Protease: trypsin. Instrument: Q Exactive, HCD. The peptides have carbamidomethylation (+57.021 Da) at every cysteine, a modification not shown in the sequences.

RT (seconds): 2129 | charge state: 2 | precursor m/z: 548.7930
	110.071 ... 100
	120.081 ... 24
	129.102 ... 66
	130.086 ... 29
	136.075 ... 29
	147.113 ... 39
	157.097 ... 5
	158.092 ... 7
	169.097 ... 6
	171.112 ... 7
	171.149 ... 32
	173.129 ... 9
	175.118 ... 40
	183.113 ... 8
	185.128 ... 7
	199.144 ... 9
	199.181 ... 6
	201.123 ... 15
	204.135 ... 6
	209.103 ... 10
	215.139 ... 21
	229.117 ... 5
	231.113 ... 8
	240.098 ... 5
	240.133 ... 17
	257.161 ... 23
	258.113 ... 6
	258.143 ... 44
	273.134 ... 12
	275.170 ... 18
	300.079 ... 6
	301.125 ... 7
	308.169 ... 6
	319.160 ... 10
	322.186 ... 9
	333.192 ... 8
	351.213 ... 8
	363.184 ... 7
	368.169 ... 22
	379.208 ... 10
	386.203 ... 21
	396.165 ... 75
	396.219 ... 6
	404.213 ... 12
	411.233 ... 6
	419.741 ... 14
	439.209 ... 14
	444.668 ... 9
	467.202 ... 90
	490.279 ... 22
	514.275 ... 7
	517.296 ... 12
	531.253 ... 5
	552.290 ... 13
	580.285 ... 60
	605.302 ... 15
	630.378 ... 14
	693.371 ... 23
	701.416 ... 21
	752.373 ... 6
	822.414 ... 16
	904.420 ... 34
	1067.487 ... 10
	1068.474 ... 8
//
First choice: (pyro)-QFHALIEQK
How sure: 99%
Alternatives: none found
Modifications: cyclisation to pyroglutamate on the N-terminus; Formula: C51H77N13O14; Calculated monoisotopic mass: 1095.5713 Da; Precursor mass error: +0.1 ppm; Observed mass: 1095.571 Da
Labelled peaks: 147.113 is y1, 275.170 is y2, 404.213 is y3, 517.296 is y4, 630.378 is y5, 701.416 is y6, 351.213 is y6++, 419.741 is y7++, 396.165 is b3, 467.202 is b4, 580.285 is b5, 693.371 is b6, 822.414 is b7, 129.102 is y1-H2O, 130.086 is y1-NH3, 257.161 is y2-H2O, 258.143 is y2-NH3, 386.203 is y3-H2O, 411.233 is y7-NH3++, 231.113 is a2, 368.169 is a3, 439.209 is a4, 552.290 is a5, 185.128 is internal AL, 209.103 is internal HA, 322.186 is internal HAL, 110.071 is immonium H, 120.081 is immonium F